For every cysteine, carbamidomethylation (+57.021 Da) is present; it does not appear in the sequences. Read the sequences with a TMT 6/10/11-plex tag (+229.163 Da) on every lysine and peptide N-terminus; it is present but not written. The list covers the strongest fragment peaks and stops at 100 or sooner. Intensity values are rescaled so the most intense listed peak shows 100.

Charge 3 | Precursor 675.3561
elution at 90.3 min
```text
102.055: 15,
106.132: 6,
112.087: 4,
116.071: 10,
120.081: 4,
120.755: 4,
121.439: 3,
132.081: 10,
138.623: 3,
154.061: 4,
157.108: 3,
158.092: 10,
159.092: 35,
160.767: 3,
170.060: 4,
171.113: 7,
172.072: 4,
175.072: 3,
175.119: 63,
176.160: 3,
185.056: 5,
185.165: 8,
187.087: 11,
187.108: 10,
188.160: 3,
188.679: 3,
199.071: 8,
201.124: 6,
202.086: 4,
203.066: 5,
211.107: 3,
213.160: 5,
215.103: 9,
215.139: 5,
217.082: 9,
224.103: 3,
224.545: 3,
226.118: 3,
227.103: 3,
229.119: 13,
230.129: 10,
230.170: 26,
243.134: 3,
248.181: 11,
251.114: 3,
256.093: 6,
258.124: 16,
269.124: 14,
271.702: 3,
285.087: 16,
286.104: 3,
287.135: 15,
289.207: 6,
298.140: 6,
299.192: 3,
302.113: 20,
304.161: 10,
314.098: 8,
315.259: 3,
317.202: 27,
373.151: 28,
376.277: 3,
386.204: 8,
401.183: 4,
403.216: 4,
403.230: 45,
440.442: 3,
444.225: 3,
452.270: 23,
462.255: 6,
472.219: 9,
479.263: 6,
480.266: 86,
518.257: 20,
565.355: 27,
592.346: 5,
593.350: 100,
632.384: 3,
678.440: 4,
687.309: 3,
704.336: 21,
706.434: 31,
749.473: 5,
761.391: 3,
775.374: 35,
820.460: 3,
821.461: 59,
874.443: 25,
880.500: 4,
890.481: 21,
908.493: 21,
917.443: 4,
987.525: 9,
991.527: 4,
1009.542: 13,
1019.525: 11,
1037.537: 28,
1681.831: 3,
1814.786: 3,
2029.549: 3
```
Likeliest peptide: SYIIDSEIVAWDVER
Estimated confidence: 0.99
Mass error: -0.0 ppm
Backbone bonds with an ion: 14 of 14
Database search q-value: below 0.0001
From protein: DNA ligase 1 (DNAlig1, Q9W1H4)
Measured neutral mass: 2023.046 Da
Assignments: {"b3": 593.35, "b2": 480.27, "y1": 175.12, "b5": 821.46, "y3": 403.23, "W immonium": 159.09, "y6": 775.37, "b4": 706.43, "b7": 1037.54, "internal AWD": 373.15, "b1": 317.20, "a3": 565.36, "cleaved tag": 230.17, "y7": 874.44, "a2": 452.27, "b6": 908.49, "y5": 704.34, "b6-H2O": 890.48, "y4": 518.26, "internal WD": 302.11, "internal AW": 258.12, "E immonium": 102.06, "y2-NH3": 287.14, "a7": 1009.54, "internal ID": 229.12, "b7-H2O": 1019.53, "y1-NH3": 158.09, "internal AW-CO": 230.13, "internal DV-CO": 187.11, "y2": 304.16, "internal SE": 217.08, "internal DV": 215.10, "internal VAWD": 472.22, "y8": 987.53, "internal IV-CO": 185.17, "y3-NH3": 386.20, "internal SE-H2O": 199.07, "internal VA": 171.11, "b2-H2O": 462.26, "a1": 289.21, "internal ID-CO": 201.12, "internal DS-H2O": 185.06, "internal IV": 213.16, "internal DS": 203.07, "internal EI-CO": 215.14, "a4": 678.44, "R-NH3 immonium": 112.09, "internal WDV": 401.18, "a6": 880.50, "y1-H2O": 157.11, "internal DS-CO": 175.07, "internal EI": 243.13, "y5-NH3": 687.31}

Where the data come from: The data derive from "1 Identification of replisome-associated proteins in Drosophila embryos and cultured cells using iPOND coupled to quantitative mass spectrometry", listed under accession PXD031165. Sample origin: Drosophila melanogaster. The sample: material: whole embryos; time: 3-5 h after egg laying (post-MZT); extract: iPOND streptavidin pull-down of EdU-labelled nascent chromatin; multiplexed conditions: EdU pulse and thymidine chase replicates. The enzyme used for digestion was trypsin. The fragmentation method was HCD.